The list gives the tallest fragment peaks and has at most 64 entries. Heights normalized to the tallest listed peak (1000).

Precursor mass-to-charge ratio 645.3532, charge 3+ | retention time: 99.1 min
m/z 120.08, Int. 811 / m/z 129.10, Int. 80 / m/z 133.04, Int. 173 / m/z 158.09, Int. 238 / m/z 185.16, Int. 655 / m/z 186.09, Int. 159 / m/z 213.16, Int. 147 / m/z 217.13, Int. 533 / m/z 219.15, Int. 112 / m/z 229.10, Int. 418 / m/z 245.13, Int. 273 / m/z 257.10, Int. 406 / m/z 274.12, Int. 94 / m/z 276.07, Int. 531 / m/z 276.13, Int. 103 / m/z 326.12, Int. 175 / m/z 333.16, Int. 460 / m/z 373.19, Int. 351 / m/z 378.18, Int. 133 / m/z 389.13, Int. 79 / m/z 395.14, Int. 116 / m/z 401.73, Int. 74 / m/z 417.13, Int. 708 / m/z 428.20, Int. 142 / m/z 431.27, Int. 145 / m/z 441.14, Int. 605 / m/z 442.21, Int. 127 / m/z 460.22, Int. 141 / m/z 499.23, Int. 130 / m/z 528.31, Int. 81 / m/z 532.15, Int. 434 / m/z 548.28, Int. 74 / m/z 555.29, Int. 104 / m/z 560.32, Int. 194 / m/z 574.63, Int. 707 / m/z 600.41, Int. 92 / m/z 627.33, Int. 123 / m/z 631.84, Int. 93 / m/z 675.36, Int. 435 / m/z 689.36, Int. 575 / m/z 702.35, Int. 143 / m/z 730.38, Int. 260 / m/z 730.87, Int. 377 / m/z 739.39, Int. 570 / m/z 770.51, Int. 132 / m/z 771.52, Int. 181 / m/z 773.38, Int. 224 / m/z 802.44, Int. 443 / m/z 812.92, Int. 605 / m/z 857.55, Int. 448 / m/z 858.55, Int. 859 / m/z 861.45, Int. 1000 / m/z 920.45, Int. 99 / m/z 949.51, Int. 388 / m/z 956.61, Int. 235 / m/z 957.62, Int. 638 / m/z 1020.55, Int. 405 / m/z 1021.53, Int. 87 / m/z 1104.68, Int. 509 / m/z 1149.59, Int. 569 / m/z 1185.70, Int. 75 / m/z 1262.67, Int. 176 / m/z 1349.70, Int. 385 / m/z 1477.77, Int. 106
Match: VIPFQSIEAFIEEQRK
Reliability: 99%
PTMs: none
Calculated monoisotopic mass: 1933.0309 Da
Matched intensity: 54%
Bond coverage: 12 of 15
Source protein: Transmembrane protein 53 (KIW84_024593, A0A9D5BCY8)
Order taken from the database: V1-I2, Q14-K16
Labelled peaks: 120.08 (F immonium) | 129.10 (y(1)-H2O) | 185.16 (a(2)) | 213.16 (b(2)) | 217.13 (int. PF-CO) | 245.13 (int. PF) | 276.13 (int. FQ) | 373.19 (int. PFQ) | 401.73 (y(6)++) | 431.27 (y(3)) | 460.22 (int. PFQS) | 560.32 (y(4)) | 574.63 (y(14)+++) | 631.84 (y(10)++) | 675.36 (y(11)++) | 689.36 (y(5)) | 702.35 (int. PFQSIE) | 730.38 (y(12)-H2O++) | 730.87 (y(12)-NH3++) | 739.39 (y(12)++) | 802.44 (y(6)) | 812.92 (y(13)++) | 861.45 (y(14)++) | 949.51 (y(7)) | 1020.55 (y(8)) | 1149.59 (y(9)) | 1262.67 (y(10)) | 1349.70 (y(11)) | 1477.77 (y(12))
Apparently also in the isolation window: NAFVSGLGLLGIK [z=2] - 186.09 (b(2)) | 333.16 (b(3)) | 600.41 (y(6)) | 770.51 (y(8)) | 857.55 (y(9)) | 956.61 (y(10))

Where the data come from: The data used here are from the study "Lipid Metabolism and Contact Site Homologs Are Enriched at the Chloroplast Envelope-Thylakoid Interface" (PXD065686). Origin (species): Lathyrus oleraceus. The study asks how lipids move from the chloroplast envelope to the thylakoid membrane, testing for direct membrane contacts. Pea chloroplast membranes were split into inner envelope and thylakoid fractions and then separated on continuous sucrose gradients. Serial gradient fractions were profiled by proteomics to find proteins enriched in an intermediate-density membrane population. Sample conditions: material: chloroplast membrane fraction; extract: sucrose gradient membrane fraction, in-gel tryptic digest. enzyme=trypsin. The spectra were recorded on Orbitrap Eclipse.